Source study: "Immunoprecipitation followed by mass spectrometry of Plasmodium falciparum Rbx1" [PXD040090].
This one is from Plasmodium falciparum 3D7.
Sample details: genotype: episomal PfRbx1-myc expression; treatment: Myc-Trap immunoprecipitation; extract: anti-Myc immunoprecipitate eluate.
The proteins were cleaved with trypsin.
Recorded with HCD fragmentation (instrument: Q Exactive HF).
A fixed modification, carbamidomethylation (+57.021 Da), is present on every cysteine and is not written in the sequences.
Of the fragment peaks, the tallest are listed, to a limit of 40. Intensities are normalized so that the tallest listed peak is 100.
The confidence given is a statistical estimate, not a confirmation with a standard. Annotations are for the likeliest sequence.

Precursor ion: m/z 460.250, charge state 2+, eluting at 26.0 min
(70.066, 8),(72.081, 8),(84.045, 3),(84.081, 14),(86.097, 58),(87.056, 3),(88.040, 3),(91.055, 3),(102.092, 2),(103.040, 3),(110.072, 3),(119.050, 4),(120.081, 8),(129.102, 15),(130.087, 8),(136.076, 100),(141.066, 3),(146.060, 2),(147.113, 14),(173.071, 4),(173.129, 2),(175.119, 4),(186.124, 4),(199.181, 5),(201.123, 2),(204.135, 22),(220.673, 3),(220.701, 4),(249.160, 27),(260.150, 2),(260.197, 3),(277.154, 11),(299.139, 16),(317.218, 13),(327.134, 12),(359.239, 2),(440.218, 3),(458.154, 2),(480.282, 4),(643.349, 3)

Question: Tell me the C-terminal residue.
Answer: Residue: lysine (K).

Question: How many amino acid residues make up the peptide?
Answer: 7 residues.

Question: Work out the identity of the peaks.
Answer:
* 84.081 = immonium K-17
* 86.097 = immonium L/I
* 129.102 = y1-18
* 130.087 = y1-17
* 136.076 = immonium Y
* 147.113 = y1
* 186.124 = y2-18
* 204.135 = y2
* 249.160 = a2
* 277.154 = b2
* 299.139 = internal YY-28
* 317.218 = y3
* 327.134 = internal YY
* 440.218 = b3
* 480.282 = y4
* 643.349 = y5

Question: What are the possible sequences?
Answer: YLYYIGK
How sure: 0.98

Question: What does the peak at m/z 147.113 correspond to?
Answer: The annotation at m/z 147.113 is y1, which stands for the last residue (K), charge 1+.

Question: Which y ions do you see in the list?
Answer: y1, y2, y3, y4 and y5.

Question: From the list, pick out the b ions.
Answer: b2 and b3.

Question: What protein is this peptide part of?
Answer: 26S proteasome regulatory subunit RPN3, putative (PF3D7_1338100, A0A5K1K9F3), residues 255 to 261.